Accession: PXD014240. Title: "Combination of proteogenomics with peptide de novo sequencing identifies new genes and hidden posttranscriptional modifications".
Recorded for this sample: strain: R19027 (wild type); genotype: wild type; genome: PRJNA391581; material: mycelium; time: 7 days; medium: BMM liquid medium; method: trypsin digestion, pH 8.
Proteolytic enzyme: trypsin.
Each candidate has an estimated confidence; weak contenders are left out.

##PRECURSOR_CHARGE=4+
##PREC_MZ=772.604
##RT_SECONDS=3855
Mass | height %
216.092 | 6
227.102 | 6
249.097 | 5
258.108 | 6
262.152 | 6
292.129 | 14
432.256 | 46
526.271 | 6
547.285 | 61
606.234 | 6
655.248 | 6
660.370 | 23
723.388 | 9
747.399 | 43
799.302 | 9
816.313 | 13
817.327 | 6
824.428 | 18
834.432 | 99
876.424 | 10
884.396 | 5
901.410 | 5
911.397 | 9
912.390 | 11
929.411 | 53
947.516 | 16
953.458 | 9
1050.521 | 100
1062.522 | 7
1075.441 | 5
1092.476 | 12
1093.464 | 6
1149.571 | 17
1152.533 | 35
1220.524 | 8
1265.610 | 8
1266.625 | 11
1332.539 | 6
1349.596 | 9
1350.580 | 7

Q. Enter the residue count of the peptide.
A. Peptide length = 27 residues.

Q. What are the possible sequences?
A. QHYNESGIYQEWTSSQSDISSIDGLSR
Assignment confidence: 99%

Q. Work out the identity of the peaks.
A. 249.097 b2-NH3+ | 258.108 int(QE) | 262.152 y2+ | 292.129 int(YQ) | 432.256 y4+ | 547.285 y5+ | 655.248 b5-NH3+ | 660.370 y6+ | 747.399 y7+ | 799.302 b7-NH3+ | 834.432 y8+ | 901.410 a8+ | 911.397 b8-H2O+ | 912.390 b8-NH3+ | 929.411 b8+ | 947.516 y9+ | 1075.441 b9-NH3+ | 1092.476 b9+ | 1149.571 y11+ | 1220.524 b10+ | 1332.539 b11-NH3+ | 1349.596 b11+

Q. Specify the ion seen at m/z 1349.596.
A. At m/z 1349.596: b11+, corresponding to the first 11 residues (QHYNESGIYQE), charge 1+.

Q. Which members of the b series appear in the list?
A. b8, b9, b10 and b11.